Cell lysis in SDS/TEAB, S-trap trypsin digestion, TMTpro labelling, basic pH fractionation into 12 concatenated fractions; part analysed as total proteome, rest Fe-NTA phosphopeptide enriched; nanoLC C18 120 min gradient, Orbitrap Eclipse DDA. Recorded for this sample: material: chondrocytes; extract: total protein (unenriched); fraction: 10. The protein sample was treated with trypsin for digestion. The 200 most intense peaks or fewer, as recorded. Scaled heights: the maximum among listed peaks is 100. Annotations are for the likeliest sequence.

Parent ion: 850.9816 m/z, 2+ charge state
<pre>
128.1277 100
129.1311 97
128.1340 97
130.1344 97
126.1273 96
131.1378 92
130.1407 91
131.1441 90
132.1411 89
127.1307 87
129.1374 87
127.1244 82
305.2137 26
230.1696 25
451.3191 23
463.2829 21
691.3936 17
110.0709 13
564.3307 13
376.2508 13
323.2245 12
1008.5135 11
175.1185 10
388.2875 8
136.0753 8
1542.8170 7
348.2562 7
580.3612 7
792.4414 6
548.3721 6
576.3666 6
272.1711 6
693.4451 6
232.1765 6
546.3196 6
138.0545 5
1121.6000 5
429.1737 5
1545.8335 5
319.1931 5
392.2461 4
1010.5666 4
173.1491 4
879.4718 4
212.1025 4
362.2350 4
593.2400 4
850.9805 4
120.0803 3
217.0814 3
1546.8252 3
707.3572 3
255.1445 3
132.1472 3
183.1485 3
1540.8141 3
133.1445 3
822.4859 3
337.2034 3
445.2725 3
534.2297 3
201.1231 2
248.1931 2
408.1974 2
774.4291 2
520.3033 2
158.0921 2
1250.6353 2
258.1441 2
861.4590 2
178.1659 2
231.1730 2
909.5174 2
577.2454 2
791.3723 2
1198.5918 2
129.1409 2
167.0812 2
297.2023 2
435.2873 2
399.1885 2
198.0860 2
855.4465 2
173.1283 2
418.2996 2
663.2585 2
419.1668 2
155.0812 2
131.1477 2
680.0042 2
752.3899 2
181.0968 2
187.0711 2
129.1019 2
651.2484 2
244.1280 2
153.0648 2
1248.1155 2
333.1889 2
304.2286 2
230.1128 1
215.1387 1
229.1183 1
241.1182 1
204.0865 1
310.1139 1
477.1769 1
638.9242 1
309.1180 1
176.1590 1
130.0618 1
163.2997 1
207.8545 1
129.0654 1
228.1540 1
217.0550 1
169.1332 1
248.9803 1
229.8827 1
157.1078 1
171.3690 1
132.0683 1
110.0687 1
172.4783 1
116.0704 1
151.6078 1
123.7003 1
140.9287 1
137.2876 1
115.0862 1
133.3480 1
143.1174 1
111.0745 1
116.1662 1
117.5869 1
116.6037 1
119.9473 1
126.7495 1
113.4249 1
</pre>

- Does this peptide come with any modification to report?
  Yes, it carries a TMTpro tag on the N-terminus and a TMTpro tag on K10.

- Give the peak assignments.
  451.3191	y1+ +K(+304.21)
580.3612	y2+ +E
693.4451	y3+ +L
822.4859	y4+ +E
909.5174	y5+ +S
1010.5666	y6+ +T
376.2508	b1+ +(+304.21)-A
463.2829	b2+ +S
576.3666	b3+ +L
691.3936	b4+ +D
792.4414	b5+ +T
879.4718	b6+ +S
1008.5135	b7+ +E
1121.6000	b8+ +L
1250.6353	b9+ +E
445.2725	b2-H2O+
774.4291	b5-H2O+
861.4590	b6-H2O+
348.2562	a1+
435.2873	a2+
548.3721	a3+
850.9805	precursor++
305.2137	intact tag
126.1273	tag reporter
127.1244	tag reporter
127.1307	tag reporter
128.1277	tag reporter
128.1340	tag reporter
129.1311	tag reporter
129.1374	tag reporter
129.1409	tag reporter
130.1344	tag reporter
130.1407	tag reporter
131.1378	tag reporter
131.1441	tag reporter
131.1477	tag reporter
132.1411	tag reporter
132.1472	tag reporter
133.1445	tag reporter

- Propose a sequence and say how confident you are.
  * (+304.21)-ASLDTSELEK(+304.21) [99%]

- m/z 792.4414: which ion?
  The peak at m/z 792.4414 is the ion b5+, which here means the first 5 residues (ASLDT), charge 1+.

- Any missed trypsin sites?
  It has none.